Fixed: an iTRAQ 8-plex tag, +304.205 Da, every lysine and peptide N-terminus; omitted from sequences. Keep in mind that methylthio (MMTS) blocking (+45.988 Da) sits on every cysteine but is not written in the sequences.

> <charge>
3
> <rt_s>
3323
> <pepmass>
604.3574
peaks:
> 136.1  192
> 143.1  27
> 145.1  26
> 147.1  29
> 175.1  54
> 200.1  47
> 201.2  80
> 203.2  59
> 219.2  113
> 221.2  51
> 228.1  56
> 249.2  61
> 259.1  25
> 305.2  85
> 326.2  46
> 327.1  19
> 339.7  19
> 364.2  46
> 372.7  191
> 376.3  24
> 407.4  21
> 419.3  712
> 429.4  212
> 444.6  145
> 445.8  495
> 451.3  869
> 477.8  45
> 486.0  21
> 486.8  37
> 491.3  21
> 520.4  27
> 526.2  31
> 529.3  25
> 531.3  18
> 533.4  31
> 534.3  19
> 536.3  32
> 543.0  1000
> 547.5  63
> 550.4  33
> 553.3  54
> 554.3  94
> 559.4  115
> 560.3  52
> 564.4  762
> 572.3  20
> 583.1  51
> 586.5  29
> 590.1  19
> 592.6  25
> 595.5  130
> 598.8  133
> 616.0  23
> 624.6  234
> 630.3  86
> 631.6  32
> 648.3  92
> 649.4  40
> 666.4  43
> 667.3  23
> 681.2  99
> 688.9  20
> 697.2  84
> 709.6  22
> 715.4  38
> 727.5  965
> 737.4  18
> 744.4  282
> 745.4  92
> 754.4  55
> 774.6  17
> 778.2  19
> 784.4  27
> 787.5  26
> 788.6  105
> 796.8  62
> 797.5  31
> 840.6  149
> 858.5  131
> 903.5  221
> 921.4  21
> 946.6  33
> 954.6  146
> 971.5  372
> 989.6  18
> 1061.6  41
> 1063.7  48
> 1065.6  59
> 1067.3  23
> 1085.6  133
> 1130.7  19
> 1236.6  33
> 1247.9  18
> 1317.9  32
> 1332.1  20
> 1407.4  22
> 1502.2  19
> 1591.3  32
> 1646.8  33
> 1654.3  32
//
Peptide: NPNNLNIYLK
Match confidence: 0.99
Also possible: none
PTMs: only the fixed ones
Matched intensity: 62%
Backbone bonds with an ion: 9 of 9
Measured neutral mass: 1810.050 Da
Ions assigned:
451.3,y1 +K
564.4,y2 +L
727.5,y3 +Y
364.2,y3 2+
840.6,y4 +I
954.6,y5 +N
648.3,y8 2+ +NNL
697.2,y9 2+ +P
419.3,b1 +N
630.3,b3 +PN
744.4,b4 +N
372.7,b4 2+
429.4,b5 2+ +L
971.5,b6 +N
543.0,b7 2+ +I
624.6,b8 2+ +Y
681.2,b9 2+ +L
598.8,parent-H2O 3+
136.1,Imm-Y
745.4,b4 iso1

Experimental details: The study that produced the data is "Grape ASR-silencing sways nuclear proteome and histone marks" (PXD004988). The origin of the sample is Vitis vinifera. Sample conditions: strain: 41B embryogenic cell line; material: nuclei of embryogenic suspension cells; medium: half-strength MS medium with glycerol, maltose and naphthoxyacetic acid; extract: NaCl fraction (nucleosolic proteins); itraq mix: wild type (4 channels) and VvMSA-RNAi (4 channels). Proteins were cut into peptides with trypsin. Instrument: LTQ Orbitrap Velos. Low-resolution MS/MS; allow 0.5 m/z on fragment masses.